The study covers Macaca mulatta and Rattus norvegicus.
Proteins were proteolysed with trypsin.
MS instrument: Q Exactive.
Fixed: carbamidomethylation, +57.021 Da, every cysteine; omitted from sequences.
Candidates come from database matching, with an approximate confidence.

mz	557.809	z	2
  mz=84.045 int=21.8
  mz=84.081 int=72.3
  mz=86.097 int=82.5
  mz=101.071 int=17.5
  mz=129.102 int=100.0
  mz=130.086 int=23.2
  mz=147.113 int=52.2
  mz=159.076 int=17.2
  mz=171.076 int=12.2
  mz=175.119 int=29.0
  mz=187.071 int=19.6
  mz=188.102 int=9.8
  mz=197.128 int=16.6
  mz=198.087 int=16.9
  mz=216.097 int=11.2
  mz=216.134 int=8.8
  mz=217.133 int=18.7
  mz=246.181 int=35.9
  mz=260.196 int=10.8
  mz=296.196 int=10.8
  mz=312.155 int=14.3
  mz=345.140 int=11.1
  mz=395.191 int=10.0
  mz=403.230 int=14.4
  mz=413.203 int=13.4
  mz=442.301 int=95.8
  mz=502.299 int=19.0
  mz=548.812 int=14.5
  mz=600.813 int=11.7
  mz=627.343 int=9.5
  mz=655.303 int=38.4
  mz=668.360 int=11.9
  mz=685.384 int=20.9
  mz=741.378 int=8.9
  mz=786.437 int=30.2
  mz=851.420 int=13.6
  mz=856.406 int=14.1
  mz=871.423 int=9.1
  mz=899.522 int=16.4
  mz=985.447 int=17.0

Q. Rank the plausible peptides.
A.
1. QSLTQDPVVK - 0.99

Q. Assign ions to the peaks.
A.
84.045 → imm Q-NH3
84.081 → imm K-NH3
86.097 → imm L/I
101.071 → a1
129.102 → y1-H2O
130.086 → y1-NH3
147.113 → y1
188.102 → a2
197.128 → internal PV
198.087 → b2-H2O
216.097 → b2
246.181 → y2
296.196 → internal PVV
312.155 → b3-NH3
345.140 → internal TQD
413.203 → b4-NH3
442.301 → y4
655.303 → b6-H2O
668.360 → y6-NH3
685.384 → y6
786.437 → y7
851.420 → b8-H2O
899.522 → y8

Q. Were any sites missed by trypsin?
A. No missed cleavages.

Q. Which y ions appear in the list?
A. y1, y2, y4, y6, y7 and y8.